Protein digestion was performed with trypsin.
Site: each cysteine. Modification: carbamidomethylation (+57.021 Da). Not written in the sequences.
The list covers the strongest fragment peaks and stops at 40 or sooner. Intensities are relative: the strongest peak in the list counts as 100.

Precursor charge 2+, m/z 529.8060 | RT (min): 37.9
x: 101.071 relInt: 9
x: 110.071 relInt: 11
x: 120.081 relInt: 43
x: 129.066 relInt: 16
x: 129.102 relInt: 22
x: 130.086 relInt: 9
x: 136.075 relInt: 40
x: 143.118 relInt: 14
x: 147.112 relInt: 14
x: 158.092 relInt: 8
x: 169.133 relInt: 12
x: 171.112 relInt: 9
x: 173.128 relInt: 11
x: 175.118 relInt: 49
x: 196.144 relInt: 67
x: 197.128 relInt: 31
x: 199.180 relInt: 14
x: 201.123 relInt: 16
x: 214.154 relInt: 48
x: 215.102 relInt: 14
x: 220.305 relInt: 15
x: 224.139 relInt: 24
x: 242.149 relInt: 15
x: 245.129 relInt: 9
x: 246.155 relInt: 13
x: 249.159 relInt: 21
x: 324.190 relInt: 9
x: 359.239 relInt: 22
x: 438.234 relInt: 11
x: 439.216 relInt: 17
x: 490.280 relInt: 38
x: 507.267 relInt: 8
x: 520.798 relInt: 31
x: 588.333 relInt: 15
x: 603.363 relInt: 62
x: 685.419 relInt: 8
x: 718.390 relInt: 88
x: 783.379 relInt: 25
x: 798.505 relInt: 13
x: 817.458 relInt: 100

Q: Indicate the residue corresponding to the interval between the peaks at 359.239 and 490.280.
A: Spacing 131.041 -> methionine (M), residue mass 131.040.

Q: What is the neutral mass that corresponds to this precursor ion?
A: 1057.597 Da, the result of (m/z minus 1.00728) times 2.

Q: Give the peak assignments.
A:
175.12 y1 +R
246.16 y2 +A
359.24 y3 +I
490.28 y4 +M
603.36 y5 +L
718.39 y6 +D
817.46 y7 +V
242.15 b2 +QI
158.09 y1-NH3
224.14 b2-H2O
324.19 b3-NH3
438.23 b4-H2O
439.22 b4-NH3
101.07 a1
214.15 a2
520.80 parent-H2O++
215.10 VD internal
245.13 LM internal

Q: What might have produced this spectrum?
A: QIVDLMIAR (confidence 99%)